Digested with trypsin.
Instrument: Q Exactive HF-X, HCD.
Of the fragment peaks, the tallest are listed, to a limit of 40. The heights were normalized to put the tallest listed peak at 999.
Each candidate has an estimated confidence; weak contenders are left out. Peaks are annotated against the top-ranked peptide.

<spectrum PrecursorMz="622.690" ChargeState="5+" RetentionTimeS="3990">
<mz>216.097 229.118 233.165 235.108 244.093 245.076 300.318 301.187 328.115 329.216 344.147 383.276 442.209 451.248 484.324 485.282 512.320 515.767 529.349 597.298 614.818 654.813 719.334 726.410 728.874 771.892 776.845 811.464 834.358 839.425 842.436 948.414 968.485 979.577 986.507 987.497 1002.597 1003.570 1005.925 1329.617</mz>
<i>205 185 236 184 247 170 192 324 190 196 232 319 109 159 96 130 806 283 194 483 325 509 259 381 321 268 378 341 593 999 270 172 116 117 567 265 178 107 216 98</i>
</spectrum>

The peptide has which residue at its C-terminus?
That is arginine (R).

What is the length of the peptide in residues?
Peptide length = 25 residues.

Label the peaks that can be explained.
b7 = 839.43; b4 = 512.32; y13^2 = 834.36; b8 = 986.51; y10^2 = 654.81; y9^2 = 597.30; y12^2 = 776.85; b3 = 383.28; y8^2 = 515.77; y11^2 = 719.33; LDD internal = 344.15; y16^2 = 1005.93; y5^2 = 329.22; PDD internal = 328.12; LD internal = 229.12; y15^2 = 948.41; DE internal = 245.08; y7^2 = 451.25; b8-H2O = 968.49; b11 = 1329.62; a4 = 484.32

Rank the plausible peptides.
1) RIIEPDDFLDDLDDEDYEEDTPKRR - 0.99